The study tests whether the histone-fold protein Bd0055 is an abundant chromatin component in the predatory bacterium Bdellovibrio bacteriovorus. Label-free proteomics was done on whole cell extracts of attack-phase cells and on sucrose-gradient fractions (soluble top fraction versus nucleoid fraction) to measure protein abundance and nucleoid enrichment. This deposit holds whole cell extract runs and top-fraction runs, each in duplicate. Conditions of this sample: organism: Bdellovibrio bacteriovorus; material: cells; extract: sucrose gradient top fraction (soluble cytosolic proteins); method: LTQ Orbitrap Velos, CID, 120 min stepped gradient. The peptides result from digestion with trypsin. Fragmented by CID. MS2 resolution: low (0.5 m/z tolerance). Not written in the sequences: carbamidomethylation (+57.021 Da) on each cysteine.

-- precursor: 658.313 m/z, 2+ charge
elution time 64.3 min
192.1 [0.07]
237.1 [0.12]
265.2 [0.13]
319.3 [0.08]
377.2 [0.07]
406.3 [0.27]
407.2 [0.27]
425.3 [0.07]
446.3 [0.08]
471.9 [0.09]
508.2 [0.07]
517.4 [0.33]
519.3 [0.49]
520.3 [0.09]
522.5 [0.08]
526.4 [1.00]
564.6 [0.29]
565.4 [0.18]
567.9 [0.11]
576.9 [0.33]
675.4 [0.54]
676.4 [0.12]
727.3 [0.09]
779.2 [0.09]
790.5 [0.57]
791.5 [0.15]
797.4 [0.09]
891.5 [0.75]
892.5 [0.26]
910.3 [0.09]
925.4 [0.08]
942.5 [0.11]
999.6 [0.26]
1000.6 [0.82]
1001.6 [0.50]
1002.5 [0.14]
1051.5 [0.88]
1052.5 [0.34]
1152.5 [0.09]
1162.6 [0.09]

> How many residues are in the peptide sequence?
Its length is 12 residues.

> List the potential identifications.
YTCTDGVLSTAK (confident, 99%)

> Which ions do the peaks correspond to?
526.4 = y_10++ or b_4+ | 1051.5 = y_10+ | 891.5 = y_9+ | 790.5 = y_8+ | 675.4 = y_7+ | 519.3 = y_5+ | 1052.5 = y_10+ M+1 | 576.9 = y_11++ | 517.4 = y_10-H2O++ | 407.2 = b_3-H2O+ | 406.3 = y_4+ | 892.5 = y_9+ M+1 | 791.5 = y_8+ M+1 | 265.2 = b_2+ | 237.1 = a_2+ | 676.4 = y_7+ M+1 | 567.9 = y_11-H2O++ | 1152.5 = y_11+ | 797.4 = b_7+ | 910.3 = b_8+ | 520.3 = y_5+ M+1 | 319.3 = y_3+ | 446.3 = y_9++ | 508.2 = b_4-H2O+ | 425.3 = b_3+

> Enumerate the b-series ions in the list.
b2, b3, b7 and b8.

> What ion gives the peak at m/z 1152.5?
The peak at m/z 1152.5 is y_11+: the last 11 residues (TCTDGVLSTAK), charge 1+.

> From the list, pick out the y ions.
y3, y4, y5, y7, y8, y9, y10 and y11.